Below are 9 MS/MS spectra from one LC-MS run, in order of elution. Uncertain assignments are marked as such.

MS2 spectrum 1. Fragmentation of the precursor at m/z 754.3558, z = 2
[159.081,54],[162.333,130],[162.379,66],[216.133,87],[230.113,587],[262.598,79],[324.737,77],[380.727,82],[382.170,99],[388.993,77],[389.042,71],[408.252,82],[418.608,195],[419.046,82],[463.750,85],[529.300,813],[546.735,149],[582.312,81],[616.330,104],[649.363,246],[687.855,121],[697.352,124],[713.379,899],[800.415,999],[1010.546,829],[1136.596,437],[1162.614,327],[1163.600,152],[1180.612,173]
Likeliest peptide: TQTS[+79.9663]PISPSPPTSK
Posterior probability: 75%
Alternatives: TQT[+79.9663]SPISPSPPTSK (prob. 15%)
Protein: Reticulon (rtn1b, A0A6P6RNL2)
Ions assigned for the first candidate: 529.300: y5, 616.330: y6, 713.379: y7, 800.415: y8, 1010.546: y10, 230.113: b2, 216.133: y2-H2O, 1180.612: y12-H3PO4, 697.352: b7-H3PO4

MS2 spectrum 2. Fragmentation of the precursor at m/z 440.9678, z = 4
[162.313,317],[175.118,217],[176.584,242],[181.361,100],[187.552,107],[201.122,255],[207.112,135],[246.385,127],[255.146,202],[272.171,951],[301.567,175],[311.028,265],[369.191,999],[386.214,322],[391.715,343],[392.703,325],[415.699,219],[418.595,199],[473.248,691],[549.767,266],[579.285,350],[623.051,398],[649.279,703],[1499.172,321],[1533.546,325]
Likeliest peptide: NENVHVHLVDMSNPR
Posterior probability: 90%
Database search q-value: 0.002; Protein: Dehydrogenase/reductase SDR family member 12-like (LOC113053308, A0A6P6KRB8)
Ions assigned: 175.118: y1, 272.171: y2, 386.214: y3, 473.248: y4, 415.699: b7 2+, 579.285: b10 2+, 255.146: y2-NH3, 369.191: y3-NH3

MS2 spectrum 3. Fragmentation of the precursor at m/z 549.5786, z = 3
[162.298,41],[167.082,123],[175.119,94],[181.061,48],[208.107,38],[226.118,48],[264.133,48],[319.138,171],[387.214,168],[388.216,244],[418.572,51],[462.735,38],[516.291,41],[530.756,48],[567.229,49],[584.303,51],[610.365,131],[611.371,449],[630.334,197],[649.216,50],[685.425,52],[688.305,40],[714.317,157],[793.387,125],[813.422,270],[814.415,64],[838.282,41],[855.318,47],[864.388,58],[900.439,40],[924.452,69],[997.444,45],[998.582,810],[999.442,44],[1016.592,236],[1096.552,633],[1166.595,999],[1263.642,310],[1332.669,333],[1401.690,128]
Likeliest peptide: ESS[+79.9663]PPQQPHDVFAK
Posterior probability: 70%
Alternatives: ES[+79.9663]SPPQQPHDVFAK (prob. 15%)
Ions assigned for the first candidate: 813.422: y7, 1166.595: y10, 1263.642: y11, 924.452: y8-NH3, 462.735: y8-NH3 2+, 1332.669: y12-H3PO4

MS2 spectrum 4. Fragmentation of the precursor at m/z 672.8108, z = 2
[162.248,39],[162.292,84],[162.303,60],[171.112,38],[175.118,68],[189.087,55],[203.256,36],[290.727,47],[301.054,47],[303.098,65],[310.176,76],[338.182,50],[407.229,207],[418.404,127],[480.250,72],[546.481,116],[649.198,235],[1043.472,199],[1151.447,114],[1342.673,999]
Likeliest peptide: GLMTEQDYPYK
Posterior probability: 90%
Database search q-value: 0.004
Ions assigned: 310.176: y2, 407.229: y3, 1043.472: y8, 171.112: b2

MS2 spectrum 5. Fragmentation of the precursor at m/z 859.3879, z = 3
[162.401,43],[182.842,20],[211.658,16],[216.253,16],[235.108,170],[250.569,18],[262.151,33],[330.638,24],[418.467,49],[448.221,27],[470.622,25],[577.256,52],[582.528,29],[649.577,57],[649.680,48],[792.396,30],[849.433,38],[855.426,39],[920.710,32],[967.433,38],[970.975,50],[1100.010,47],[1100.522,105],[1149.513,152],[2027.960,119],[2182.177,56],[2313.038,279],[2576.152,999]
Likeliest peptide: DFDGNSEDLKRPYFTVDEGESR
Posterior probability: 90%
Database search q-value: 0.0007
Ions assigned: 262.151: y2, 448.221: y4, 577.256: y5, 792.396: y13 2+, 970.975: y16 2+, 2027.960: y17, 1100.010: y19 2+, 1149.513: b20-NH3 2+, 235.108: a2, 2576.152: p

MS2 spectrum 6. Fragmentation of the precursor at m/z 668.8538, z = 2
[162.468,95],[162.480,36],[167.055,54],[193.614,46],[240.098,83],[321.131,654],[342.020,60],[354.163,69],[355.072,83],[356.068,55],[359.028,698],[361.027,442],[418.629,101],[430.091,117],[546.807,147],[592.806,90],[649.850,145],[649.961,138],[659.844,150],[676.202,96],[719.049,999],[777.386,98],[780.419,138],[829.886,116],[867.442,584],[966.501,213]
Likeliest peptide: QEIVSLEDYIK
Posterior probability: 90%
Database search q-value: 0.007
Ions assigned: 780.419: y6, 867.442: y7, 966.501: y8, 240.098: b2-H2O, 354.163: b3-NH3, 659.844: p-H2O 2+

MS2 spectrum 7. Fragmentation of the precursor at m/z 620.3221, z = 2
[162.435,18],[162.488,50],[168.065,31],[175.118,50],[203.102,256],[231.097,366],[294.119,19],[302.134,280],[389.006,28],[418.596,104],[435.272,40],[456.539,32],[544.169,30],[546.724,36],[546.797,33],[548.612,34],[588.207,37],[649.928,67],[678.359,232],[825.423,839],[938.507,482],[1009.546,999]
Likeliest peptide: TEALFNEFLR
Posterior probability: 99%
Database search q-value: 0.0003
Ions assigned: 175.118: y1, 435.272: y3, 678.359: y5, 825.423: y6, 938.507: y7, 1009.546: y8, 231.097: b2, 302.134: b3, 203.102: a2

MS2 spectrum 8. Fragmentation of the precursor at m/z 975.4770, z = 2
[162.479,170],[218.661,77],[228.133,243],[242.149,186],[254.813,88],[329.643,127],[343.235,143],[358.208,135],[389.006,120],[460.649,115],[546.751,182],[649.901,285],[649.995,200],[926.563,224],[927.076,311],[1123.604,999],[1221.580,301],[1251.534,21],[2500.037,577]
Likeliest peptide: IQEATSVPS[+79.9663]PLVDDLSAK
Posterior probability: 60%
Ions assigned: 1221.580: y11, 242.149: b2, 1123.604: y11-H3PO4

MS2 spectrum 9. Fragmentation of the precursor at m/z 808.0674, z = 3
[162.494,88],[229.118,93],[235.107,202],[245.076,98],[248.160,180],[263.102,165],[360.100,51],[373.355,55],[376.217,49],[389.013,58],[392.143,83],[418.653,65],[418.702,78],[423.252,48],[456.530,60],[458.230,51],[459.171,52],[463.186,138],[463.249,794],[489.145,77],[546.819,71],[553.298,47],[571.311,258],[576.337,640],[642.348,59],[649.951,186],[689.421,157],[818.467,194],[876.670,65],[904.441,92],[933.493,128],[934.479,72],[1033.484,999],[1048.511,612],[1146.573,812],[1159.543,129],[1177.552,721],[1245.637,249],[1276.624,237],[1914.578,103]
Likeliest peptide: DFEALKAEEIVEDDEILSQTK
Posterior probability: 99%
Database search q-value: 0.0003; Protein: Microtubule-associated protein 1B (LOC113076140, A0A6P6N644)
Ions assigned: 248.160: y2, 376.217: y3, 463.249: y4, 576.337: y5, 689.421: y6, 818.467: y7, 933.493: y8, 1048.511: y9, 1177.552: y10, 1276.624: y11, 263.102: b2, 392.143: b3, 463.186: b4, 904.441: b8, 1033.484: b9, 1146.573: b10, 1245.637: b11, 1159.543: y10-H2O, 235.107: a2, 229.118: internal VE, 245.076: internal ED, 360.100: internal EDD, 459.171: internal VEDD, 489.145: internal EDDE

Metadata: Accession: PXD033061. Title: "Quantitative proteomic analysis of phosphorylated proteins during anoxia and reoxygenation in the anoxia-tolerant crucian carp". In terms of species, the sample is from Carassius carassius. Conditions of this sample: material: brain; extract: phosphopeptides (TiO2 enrichment). Digested with trypsin. Source instrument: Q Exactive.